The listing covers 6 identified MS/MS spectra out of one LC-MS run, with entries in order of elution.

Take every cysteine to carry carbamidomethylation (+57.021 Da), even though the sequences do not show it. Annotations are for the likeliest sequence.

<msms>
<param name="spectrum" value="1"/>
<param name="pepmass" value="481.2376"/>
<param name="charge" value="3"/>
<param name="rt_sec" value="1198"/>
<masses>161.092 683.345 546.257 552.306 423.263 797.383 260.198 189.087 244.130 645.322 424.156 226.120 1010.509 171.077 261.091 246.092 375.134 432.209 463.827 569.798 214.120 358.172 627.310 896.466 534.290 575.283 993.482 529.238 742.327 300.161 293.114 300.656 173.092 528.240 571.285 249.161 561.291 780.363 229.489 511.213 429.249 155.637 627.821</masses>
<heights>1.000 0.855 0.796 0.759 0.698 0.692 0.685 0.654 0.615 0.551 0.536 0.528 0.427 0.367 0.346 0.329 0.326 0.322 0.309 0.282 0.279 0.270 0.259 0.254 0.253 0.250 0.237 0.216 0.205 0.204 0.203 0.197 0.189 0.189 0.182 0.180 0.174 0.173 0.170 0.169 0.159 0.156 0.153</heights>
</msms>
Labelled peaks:
260.198	y2 +IK
423.263	y3 +Y
552.306	y4 +E
683.345	y5 +M
797.383	y6 +N
896.466	y7 +V
1010.509	y8 +N
569.798	y9(2+) +K
627.310	y10(2+) +D
189.087	b2 +ST
432.209	b4 +DK
546.257	b5 +N
645.322	b6 +V
534.290	y4-H2O
780.363	y6-NH3
993.482	y8-NH3
561.291	y9-NH3(2+)
171.077	b2-H2O
528.240	b5-H2O
742.327	b7-NH3
161.092	a2
214.120	internal NV
244.130	internal DK
246.092	internal NM
261.091	internal ME
293.114	internal EY
358.172	internal DKN
375.134	internal NME
424.156	internal MEY
Leading candidate: STDKNVNMEYIK (confidence 0.99)
PTMs: none
Molecular formula: C61H100N16O22S
Error: -0.6 ppm
Share of listed intensity explained: 81%
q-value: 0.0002
Stretches of unproven order: S1-T2, I11-K12

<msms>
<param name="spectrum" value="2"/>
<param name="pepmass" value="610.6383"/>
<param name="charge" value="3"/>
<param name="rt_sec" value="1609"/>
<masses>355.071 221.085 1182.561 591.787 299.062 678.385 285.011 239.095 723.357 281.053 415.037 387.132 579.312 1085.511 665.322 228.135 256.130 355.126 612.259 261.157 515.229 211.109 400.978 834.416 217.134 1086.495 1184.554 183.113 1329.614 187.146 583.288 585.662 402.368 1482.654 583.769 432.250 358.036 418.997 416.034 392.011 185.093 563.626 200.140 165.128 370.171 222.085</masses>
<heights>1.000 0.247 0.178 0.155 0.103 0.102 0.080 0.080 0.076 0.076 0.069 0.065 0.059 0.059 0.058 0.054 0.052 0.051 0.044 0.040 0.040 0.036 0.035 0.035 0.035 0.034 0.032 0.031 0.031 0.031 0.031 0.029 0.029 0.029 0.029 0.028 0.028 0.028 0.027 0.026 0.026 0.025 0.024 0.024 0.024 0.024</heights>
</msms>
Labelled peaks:
261.157	y2 +NK
723.357	y7
1085.511	y10 +SFQ
1182.561	y11 +P
591.787	y11(2+)
1329.614	y12 +F
665.322	y12(2+)
228.135	b2 +IN
211.109	b2-NH3
200.140	a2
Leading candidate: INSSVFPSFQGGPHNNK (confidence 0.90)
PTMs: none
Molecular formula: C81H120N24O25
Error: +4.1 ppm
Share of listed intensity explained: 21%
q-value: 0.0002
Stretches of unproven order: I1-N2, S3-V5, S8-Q10, G11-N15, N16-K17

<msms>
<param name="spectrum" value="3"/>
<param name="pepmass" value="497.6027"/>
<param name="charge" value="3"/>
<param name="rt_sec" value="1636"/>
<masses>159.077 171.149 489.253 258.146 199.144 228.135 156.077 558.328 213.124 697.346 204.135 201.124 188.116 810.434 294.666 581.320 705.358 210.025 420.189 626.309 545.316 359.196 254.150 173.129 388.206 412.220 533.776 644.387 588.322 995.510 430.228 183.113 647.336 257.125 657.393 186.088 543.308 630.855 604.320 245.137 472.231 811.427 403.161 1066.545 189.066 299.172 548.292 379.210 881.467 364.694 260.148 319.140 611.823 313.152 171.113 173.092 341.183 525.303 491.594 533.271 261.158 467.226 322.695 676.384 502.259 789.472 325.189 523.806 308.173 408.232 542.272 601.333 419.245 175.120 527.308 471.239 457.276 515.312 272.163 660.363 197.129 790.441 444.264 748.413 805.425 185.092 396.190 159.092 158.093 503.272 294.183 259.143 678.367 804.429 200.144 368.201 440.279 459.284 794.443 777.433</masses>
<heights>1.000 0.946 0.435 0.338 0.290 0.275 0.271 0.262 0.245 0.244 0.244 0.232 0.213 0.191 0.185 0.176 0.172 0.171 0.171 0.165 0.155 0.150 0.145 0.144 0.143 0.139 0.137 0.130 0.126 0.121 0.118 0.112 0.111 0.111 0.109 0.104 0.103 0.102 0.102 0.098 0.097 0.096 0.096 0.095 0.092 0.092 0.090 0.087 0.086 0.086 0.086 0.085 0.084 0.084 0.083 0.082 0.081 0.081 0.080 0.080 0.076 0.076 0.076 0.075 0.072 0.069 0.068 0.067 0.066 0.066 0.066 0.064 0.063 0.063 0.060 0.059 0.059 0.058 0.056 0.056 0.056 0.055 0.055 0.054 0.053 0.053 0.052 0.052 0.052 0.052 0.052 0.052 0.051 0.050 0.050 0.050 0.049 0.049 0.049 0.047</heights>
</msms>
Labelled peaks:
175.120	y1 +R
419.245	y3 +IM
548.292	y4 +E
676.384	y5 +K
789.472	y6 +L
459.284	y7(2+) +K
523.806	y8(2+) +E
581.320	y9(2+) +D
630.855	y10(2+) +V
158.093	y1-NH3
491.594	p-H2O(3+)
Leading candidate: ETVDEKLKEIMR (confidence 0.90)
PTMs: none
Molecular formula: C63H111N17O22S
Error: +3.5 ppm
Share of listed intensity explained: 7%
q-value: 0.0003
Stretches of unproven order: E1-T2, I10-M11

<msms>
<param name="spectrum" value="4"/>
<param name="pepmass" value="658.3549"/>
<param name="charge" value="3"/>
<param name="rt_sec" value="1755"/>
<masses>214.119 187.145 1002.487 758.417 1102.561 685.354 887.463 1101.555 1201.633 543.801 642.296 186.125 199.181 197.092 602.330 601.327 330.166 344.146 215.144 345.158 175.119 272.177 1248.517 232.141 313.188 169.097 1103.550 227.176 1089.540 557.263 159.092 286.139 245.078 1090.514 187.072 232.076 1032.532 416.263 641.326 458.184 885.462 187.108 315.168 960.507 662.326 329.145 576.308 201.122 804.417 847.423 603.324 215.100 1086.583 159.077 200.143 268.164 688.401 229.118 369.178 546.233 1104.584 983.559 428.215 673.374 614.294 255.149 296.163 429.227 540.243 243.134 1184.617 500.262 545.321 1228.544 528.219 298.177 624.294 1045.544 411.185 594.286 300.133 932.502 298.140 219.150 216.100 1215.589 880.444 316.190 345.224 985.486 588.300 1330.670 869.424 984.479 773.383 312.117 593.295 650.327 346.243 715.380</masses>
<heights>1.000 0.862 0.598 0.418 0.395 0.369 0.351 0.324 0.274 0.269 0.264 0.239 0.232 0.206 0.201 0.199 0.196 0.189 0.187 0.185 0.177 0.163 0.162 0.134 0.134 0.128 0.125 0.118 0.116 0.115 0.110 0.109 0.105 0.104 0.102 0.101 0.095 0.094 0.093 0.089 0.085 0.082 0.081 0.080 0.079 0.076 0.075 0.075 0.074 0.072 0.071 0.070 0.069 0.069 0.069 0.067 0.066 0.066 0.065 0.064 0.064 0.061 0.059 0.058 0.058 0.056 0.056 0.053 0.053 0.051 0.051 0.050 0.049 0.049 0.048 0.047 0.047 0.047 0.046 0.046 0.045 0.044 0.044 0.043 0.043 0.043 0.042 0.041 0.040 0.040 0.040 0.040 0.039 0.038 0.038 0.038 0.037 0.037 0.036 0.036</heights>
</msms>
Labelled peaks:
346.243	y3 +KAK
688.401	y6 +ENV
1104.584	y10
1201.633	y11 +P
601.327	y11(2+)
1330.670	y12 +E
715.380	y13(2+) +V
316.190	b3 +TIT
201.122	y2-NH3
1086.583	y10-H2O
543.801	y10-H2O(2+)
1184.617	y11-NH3
298.177	b3-H2O
187.145	a2
Leading candidate: TITLDVEPSDTIENVKAK (confidence 0.90)
PTMs: none
Molecular formula: C85H145N21O32
Error: +3.3 ppm
Share of listed intensity explained: 17%
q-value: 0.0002
Stretches of unproven order: T1-T3, L4-D5, S9-I12, E13-V15, K16-K18
Looks chimeric with: VNVDEVGGEALGR (2+, m/z 657.84): y1 175.119, b2 214.119, y2 232.141, b3 313.188, y3 345.224, y4 416.263, b4 428.215, y8 758.417, y10 1002.487, y11 1101.555, y12 1215.589

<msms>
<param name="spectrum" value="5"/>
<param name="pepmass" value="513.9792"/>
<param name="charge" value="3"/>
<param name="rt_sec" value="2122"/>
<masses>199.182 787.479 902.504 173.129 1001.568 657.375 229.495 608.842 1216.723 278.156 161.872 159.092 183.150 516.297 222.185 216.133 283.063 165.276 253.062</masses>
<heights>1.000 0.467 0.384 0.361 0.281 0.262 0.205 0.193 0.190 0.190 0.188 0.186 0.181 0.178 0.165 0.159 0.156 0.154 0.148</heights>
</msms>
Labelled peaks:
278.156	y2 +MK
787.479	y7
902.504	y8 +D
1001.568	y9 +V
608.842	y11(2+) +SK
657.375	y12(2+) +P
199.182	a2
216.133	internal SK
Leading candidate: ILPSKVDPLVSLMK (confidence 0.90)
PTMs: none
Molecular formula: C71H126N16O19S
Error: +3.4 ppm
Share of listed intensity explained: 58%
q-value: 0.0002
Stretches of unproven order: S4-K5, P8-L12, M13-K14

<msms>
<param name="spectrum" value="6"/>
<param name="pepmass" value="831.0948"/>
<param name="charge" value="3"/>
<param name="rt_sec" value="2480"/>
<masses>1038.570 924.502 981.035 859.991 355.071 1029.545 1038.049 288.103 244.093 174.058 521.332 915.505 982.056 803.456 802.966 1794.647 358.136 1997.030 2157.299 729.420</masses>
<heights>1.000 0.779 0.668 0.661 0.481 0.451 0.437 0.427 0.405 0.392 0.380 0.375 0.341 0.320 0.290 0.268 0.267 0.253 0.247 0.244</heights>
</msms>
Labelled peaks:
521.332	y8(2+)
729.420	y12(2+)
802.966	y13(2+) +F
859.991	y14(2+) +N
924.502	y15(2+) +E
981.035	y16(2+) +L
1038.049	y17(2+) +N
174.058	b1 +[+42.0106]-M
288.103	b2 +N
915.505	y15-H2O(2+)
1029.545	y17-NH3(2+)
244.093	internal NE
358.136	internal NEN
Leading candidate: [+42.0106]-MNENLENFSTIDLLNELKRR (confidence 0.90)
PTMs: acetylation on the N-terminus
Molecular formula: C106H175N31O36S
Error: +3.6 ppm
Share of listed intensity explained: 67%
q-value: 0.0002
Stretches of unproven order: S9-D12, L13-R20

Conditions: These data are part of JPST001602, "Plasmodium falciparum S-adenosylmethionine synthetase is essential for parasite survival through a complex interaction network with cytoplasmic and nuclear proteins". Sample conditions: organism: Plasmodium falciparum; strain: NF54; extract: streptavidin pull-down of biotinylated proteins; method: nanoLC-MS/MS Orbitrap Exploris 480 DDA positive mode. Proteins were subjected to digestion with trypsin. Acquired with HCD fragmentation.